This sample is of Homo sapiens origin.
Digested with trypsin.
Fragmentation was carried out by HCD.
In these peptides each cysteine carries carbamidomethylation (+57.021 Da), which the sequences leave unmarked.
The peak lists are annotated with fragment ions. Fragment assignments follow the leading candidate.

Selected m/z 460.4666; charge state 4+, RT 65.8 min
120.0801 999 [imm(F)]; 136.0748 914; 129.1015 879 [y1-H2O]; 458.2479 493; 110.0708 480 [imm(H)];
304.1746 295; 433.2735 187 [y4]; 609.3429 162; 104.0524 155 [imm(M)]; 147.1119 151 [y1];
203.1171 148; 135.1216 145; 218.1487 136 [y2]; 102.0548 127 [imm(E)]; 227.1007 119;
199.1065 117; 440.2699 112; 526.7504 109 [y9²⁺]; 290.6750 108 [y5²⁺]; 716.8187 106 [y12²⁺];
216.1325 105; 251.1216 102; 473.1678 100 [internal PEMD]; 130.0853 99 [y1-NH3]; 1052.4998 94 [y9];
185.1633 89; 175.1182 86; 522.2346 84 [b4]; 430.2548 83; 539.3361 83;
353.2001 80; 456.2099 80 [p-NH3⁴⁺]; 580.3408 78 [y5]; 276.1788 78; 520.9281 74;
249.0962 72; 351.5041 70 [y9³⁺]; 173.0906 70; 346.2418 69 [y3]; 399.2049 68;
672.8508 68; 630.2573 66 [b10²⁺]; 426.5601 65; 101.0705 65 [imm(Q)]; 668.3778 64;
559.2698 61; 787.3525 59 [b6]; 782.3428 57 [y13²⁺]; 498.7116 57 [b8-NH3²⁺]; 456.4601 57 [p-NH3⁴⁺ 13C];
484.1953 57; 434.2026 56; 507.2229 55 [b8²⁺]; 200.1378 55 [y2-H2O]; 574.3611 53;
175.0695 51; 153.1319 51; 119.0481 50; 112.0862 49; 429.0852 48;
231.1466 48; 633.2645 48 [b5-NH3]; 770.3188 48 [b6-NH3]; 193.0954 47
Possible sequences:
1. KFMDQHPEMDFSKAK (confidence 99%)
Modifications: none | Molecular formula: C81H123N21O24S2 | Calculated monoisotopic mass: 1837.8491 Da | Mass error: -6.4 ppm | Bond coverage: 10 of 14 | From protein: Nuclear migration protein nudC (NUDC, Q9Y266) | Protein's organism: Homo sapiens | Measured neutral mass: 1837.837 Da | Residues whose order the peaks leave open: K1-F2, Q5-H6, P7-E8, M9-D10
Further peaks fit a co-eluting peptide: RFPGYDSESKEFNAEVHRK, 5+, precursor 460.03. Ions: 304.1746 b2; 440.2699 y3; 458.2479 b4; 539.3361 y4; 668.3778 y5